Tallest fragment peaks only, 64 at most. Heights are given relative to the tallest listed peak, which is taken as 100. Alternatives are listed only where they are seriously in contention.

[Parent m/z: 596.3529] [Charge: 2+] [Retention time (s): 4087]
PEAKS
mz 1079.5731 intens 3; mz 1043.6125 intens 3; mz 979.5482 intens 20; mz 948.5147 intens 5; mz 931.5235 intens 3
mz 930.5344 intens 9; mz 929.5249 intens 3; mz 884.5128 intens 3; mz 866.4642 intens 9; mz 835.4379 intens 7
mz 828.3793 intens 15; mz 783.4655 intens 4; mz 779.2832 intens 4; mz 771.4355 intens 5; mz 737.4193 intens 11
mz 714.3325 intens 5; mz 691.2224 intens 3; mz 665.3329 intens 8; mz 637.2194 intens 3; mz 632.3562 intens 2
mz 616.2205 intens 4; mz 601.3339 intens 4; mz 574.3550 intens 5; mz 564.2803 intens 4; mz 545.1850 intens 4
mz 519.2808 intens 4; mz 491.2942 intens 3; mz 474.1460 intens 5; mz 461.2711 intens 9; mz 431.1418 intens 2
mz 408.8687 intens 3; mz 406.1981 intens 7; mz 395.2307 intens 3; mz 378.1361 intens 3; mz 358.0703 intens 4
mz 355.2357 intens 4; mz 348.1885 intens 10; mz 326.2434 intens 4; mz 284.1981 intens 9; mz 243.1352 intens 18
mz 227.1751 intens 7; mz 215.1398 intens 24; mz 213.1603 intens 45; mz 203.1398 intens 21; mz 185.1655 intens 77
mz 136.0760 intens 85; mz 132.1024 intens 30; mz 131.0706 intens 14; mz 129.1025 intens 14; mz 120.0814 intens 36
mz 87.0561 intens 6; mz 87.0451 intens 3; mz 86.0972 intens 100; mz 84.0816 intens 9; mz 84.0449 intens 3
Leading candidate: VILEYIINSK
Estimated probability: 0.99
Monoisotopic mass: 1190.6911 Da | Bonds covered: 6 of 9 | Protein: Protein DOP1 homolog PFC0245c (PFC0245c, O97239) | Protein's organism: Plasmodium falciparum | Residues whose order the peaks leave open: V1-I2, N8-K10
Fragment ions: 84.0449 (E-H2O immonium), 84.0816 (K-NH3 immonium), 86.0972 (L/I immonium), 87.0561 (N immonium), 129.1025 (y1-H2O), 136.0760 (Y immonium), 185.1655 (a2), 213.1603 (b2), 215.1398 (internal LE-CO), 227.1751 (internal IL), 243.1352 (internal LE), 326.2434 (b3), 348.1885 (y3), 406.1981 (internal LEY), 461.2711 (y4), 519.2808 (internal ILEY), 574.3550 (y5), 737.4193 (y6), 866.4642 (y7), 979.5482 (y8)

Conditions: This one is from Plasmodium falciparum 3D7. Sample details: strain: 3D7. Enzyme: trypsin. MS/MS on Q Exactive HF-X, fragmentation by HCD.